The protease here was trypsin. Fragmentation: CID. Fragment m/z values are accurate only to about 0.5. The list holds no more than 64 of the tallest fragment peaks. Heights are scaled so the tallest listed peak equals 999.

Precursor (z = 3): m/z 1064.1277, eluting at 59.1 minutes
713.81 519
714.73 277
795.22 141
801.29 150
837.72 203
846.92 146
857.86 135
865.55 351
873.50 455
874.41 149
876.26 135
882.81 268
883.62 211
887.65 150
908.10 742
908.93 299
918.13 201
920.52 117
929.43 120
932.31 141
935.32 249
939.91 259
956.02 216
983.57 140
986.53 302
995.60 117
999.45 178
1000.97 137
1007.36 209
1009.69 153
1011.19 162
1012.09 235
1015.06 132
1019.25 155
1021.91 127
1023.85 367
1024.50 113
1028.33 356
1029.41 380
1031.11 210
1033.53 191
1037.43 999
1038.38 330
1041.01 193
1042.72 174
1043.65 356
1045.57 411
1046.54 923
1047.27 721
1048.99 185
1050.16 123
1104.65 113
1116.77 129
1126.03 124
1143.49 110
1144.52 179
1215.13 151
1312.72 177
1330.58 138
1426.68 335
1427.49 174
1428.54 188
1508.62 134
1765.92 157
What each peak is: no ion series assigned
Sequences that fit: no peptide assigned